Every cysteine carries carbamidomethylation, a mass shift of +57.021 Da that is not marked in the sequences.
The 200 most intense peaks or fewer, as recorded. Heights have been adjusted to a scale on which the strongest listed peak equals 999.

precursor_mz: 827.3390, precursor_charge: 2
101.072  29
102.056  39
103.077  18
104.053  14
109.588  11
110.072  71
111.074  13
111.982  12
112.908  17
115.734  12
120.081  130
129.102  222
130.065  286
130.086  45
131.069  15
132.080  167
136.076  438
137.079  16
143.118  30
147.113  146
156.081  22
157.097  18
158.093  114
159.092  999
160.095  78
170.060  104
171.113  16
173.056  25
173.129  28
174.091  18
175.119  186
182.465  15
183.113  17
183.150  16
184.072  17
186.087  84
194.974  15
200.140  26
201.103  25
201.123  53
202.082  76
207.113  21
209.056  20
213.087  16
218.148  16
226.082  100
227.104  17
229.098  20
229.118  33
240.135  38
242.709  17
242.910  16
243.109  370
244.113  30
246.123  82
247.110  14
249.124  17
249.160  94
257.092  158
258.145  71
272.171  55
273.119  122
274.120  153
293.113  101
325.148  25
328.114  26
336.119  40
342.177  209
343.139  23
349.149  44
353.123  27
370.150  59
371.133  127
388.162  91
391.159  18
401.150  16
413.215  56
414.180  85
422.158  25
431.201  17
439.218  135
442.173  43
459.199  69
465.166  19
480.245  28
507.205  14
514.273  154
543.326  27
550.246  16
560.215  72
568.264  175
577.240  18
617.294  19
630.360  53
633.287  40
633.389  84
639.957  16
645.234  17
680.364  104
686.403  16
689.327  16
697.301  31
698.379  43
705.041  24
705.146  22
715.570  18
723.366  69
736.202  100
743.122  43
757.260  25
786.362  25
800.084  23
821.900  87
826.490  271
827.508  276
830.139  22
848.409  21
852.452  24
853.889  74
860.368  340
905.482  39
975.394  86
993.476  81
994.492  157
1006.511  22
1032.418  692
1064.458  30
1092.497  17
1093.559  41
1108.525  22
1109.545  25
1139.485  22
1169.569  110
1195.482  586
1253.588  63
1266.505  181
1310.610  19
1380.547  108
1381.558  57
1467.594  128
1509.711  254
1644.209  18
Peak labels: 147.113 is y1 +K; 439.218 is y3 +YE; 568.264 is y4 +E; 697.301 is y5 +E; 860.368 is y6 +Y; 975.394 is y7 +D; 1032.418 is y8 +G; 1195.482 is y9 +Y; 1266.505 is y10 +A; 1380.547 is y11 +N; 1467.594 is y12 +S; 274.120 is b2 +WS; 388.162 is b3 +N; 459.199 is b4 +A; 129.102 is y1-H2O; 130.086 is y1-NH3; 258.145 is y2-H2O; 550.246 is y4-H2O; 370.150 is b3-H2O; 371.133 is b3-NH3; 442.173 is b4-NH3; 246.123 is a2; 431.201 is a4; 158.093 is int NA-CO; 173.056 is int GD; 184.072 is int SN-H2O; 186.087 is int NA; 202.082 is int SN; 273.119 is int SNA; 293.113 is int YE; 336.119 is int YGD; 349.149 is int NAY; 422.158 is int YEE; 102.056 is immonium E; 136.076 is immonium Y; 159.092 is immonium W; 137.079 is immonium Y M+1; 160.095 is immonium W M+1; 1381.558 is y11 M+1
Best candidate: WSNAYGDYEEYEK - 99%
PTMs: none; Monoisotopic mass: 1652.6631 Da; Precursor error: +0.2 ppm; Intensity explained: 51%; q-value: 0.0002; Source protein: Uncharacterized protein (Tb04.5E12.650, Q580C0); Protein positions: 175-187; Measured neutral mass: 1652.663 Da; Order not shown by the fragments: Y11-E12

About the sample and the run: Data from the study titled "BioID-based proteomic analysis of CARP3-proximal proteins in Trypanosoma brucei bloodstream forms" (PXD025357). The sample comes from Trypanosoma brucei. Experimental condition: material: cells; time: bloodstream form. Protein cleavage by trypsin. The spectra were recorded on Q Exactive. Charge deconvolution was applied to those fragments whose charge was readable.